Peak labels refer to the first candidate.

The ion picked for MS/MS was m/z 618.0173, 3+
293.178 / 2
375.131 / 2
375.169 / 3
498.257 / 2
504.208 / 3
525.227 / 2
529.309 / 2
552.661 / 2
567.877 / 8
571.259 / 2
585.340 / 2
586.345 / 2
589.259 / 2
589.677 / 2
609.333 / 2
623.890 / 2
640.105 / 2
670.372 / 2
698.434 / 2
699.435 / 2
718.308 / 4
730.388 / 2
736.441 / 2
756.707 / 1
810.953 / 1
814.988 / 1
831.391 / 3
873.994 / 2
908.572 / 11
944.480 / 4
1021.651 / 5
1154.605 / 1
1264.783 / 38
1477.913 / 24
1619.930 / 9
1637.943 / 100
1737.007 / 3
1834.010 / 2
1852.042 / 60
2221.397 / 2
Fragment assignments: y(5)+ at 585.340, y(5)++ at 293.178, y(6)+ at 698.434, y(8)+ at 908.572, y(9)+ at 1021.651, y(10)++ at 567.877, y(12)+ at 1477.913, y(13)+ at 1637.943, y(14)+ at 1737.007, b(3)+ at 375.131, b(4)+ at 589.259, b(5)+ at 718.308, b(6)+ at 831.391, b(7)+ at 944.480, b(9)+ at 1154.605, b(13)++ at 810.953, y(11)-NH3++ at 623.890, y(13)-H2O+ at 1619.930, b(4)-H2O+ at 571.259, prec+ at 1852.042, internal C[Carbamidomethyl]K[hydroxyisobutyryl] at 375.169
Best hit: DVC[Carbamidomethyl]K[hydroxyisobutyryl]ELLPLIKPQGR (confidence 90%)
PTMs: carbamidomethylation on C3 and hydroxyisobutyrylation on K4
Chemical formula: C82H142N22O24S
Calculated monoisotopic mass: 1851.0288 Da
Precursor error: +0.7 ppm
Intensity explained: 78%
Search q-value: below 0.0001
Source protein: Carbonyl reductase [NADPH] 1 (Cbr1, P48758)
Protein's organism: Mus musculus
Neutral mass: 1851.030 Da
Stretches of unproven order: P8-L9, K11-Q13, G14-R15

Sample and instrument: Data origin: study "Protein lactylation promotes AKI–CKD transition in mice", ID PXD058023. The sample was prepared from Mus musculus. The peptides result from digestion with trypsin. Instrument used: timsTOF Pro. Multiply charged fragments may be listed at their singly charged m/z, since the data were charge-deconvoluted.